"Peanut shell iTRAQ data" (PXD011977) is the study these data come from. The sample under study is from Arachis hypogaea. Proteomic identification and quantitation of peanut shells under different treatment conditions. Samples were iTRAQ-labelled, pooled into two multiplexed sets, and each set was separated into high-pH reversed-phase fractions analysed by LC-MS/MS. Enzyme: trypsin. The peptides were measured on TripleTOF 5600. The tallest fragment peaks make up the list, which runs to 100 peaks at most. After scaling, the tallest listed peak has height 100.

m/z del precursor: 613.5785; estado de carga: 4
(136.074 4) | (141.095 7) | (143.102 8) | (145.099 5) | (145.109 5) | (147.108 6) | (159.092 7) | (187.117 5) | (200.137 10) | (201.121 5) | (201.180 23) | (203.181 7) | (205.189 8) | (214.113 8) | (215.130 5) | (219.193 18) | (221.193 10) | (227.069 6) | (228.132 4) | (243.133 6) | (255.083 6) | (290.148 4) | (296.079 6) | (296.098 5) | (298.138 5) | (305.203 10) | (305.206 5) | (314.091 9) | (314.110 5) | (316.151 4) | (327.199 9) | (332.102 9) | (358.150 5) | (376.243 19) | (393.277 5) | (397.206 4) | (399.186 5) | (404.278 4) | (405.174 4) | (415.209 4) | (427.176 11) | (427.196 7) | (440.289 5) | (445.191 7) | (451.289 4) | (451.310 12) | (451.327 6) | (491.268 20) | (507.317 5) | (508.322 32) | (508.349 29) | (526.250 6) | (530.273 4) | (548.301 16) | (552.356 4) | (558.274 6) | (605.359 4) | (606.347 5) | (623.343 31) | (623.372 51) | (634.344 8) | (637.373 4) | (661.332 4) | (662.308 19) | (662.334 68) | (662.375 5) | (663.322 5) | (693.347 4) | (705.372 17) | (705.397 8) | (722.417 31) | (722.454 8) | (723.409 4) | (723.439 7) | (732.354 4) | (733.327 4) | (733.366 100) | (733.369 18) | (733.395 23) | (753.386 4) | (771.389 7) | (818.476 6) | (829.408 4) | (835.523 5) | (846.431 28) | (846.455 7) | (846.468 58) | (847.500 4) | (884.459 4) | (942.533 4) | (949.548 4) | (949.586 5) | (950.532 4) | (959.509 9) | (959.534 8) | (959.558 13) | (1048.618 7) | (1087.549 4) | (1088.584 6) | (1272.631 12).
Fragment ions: 451.31 -> y1, 508.35 -> y2, 623.37 -> y3, 722.42 -> y4, 835.52 -> y5, 949.55 -> y6, 1048.62 -> y7, 376.24 -> b1, 491.27 -> b2, 548.30 -> b3, 662.33 -> b4, 733.37 -> b5, 846.47 -> b6, 959.56 -> b7, 1088.58 -> b8, 605.36 -> y3-18, 606.35 -> y3-17, 705.40 -> y4-17, 818.48 -> y5-17, 530.27 -> b3-18, 829.41 -> b6-17, 942.53 -> b7-17, 1272.63 -> b10-18, 634.34 -> a4, 705.37 -> a5, 298.14 -> DSI-18 internal, 314.09 -> EDS-18 internal, 316.15 -> DSI internal, 327.20 -> IVN internal, 332.10 -> EDS internal, 415.21 -> DSIV internal, 440.29 -> IVNI internal, 445.19 -> IEDS internal, 305.21 -> whole tag, 723.41 -> y4 M+1
Putative peptide: (itraq8)-ADGNALIEDSIVNIVDGK(itraq8) (confidence 0.99)
Chemical formula: C92[13C]14H179N27[15N]2O36
Precursor error: -25.6 ppm
Bonds covered: 15 of 17
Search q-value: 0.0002
Order not fixed by the main ion series: D9-I11